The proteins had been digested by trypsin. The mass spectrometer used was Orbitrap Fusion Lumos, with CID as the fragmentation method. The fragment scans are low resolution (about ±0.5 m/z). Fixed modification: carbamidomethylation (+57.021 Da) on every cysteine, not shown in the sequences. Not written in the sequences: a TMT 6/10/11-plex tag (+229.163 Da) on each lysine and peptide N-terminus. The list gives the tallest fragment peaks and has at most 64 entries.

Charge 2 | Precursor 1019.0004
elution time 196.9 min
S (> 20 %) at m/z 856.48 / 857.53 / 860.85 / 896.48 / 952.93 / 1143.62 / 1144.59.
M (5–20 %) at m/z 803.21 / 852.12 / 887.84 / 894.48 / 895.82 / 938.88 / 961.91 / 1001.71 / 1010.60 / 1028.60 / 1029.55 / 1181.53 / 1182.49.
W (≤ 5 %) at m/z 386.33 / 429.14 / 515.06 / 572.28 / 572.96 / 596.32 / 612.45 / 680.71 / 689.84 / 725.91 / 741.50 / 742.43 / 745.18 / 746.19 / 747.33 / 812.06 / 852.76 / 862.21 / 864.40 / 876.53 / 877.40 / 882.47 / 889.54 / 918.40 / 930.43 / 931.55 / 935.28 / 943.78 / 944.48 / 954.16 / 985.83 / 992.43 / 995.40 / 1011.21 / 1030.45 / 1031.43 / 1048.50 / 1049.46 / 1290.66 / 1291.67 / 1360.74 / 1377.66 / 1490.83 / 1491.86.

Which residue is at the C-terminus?
Aspartate, written D.

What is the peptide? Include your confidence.
RLLEDGDDFSLNDALD
Conf.: 0.99
Competing matches: none found

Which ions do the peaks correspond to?
b1 at 386.33, b3 at 612.45, b4 at 741.50, b5 at 856.48, b13^2 at 860.85, y8-H2O at 876.53, y8 at 894.48, b15^2 at 952.93, y9-NH3 at 992.43, b7 at 1028.60, b8 at 1143.62, y11 at 1181.53, b9 at 1290.66, b10 at 1377.66, b11 at 1490.83